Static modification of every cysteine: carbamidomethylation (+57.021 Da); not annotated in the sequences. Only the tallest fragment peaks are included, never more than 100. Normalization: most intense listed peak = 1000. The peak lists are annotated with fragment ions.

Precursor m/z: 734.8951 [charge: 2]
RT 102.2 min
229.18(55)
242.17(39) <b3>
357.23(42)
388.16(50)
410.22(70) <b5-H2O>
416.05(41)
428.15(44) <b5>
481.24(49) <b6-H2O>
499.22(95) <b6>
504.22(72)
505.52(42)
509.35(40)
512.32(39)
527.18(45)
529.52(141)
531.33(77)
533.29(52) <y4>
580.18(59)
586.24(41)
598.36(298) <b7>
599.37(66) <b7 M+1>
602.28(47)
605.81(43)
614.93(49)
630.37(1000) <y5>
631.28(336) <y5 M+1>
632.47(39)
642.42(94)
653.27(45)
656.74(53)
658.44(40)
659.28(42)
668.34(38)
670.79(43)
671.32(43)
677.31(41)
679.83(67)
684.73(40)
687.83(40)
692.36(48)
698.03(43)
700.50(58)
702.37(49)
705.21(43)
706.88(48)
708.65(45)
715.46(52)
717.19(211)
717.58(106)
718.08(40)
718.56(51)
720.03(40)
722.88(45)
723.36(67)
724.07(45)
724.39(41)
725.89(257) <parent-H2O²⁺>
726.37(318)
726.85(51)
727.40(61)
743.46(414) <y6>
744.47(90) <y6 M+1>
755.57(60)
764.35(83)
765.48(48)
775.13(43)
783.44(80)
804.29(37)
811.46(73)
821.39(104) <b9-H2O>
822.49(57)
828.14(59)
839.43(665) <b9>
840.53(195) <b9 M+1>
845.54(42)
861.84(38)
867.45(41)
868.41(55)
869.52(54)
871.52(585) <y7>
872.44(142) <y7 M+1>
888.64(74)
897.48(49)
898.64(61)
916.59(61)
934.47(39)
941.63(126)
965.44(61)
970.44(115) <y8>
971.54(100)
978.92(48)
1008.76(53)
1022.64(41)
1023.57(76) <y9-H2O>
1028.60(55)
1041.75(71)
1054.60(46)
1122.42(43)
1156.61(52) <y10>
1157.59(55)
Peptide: AGLADAVQLPWTAR (very strong)
Molecular formula: C66H105N19O19 | Backbone bonds with an ion: 8 of 13 | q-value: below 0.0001 | Protein match: PKZILLA-1 giant polyketide synthase (PKZILLA-1, A0AB34IYJ6) | Neutral mass: 1467.776 Da | Stretches of unproven order: A1-L3, W11-R14

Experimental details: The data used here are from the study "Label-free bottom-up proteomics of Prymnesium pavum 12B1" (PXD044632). The sample was obtained from Prymnesium parvum. Sample details: strain: 12B1; material: lyophilized cell pellet; extract: tryptic peptides (urea/SDS lysate). The proteins underwent trypsin digestion. MS instrument: Orbitrap Fusion | fragmentation: CID. Fragments were measured at unit resolution, so match them within 0.5 m/z.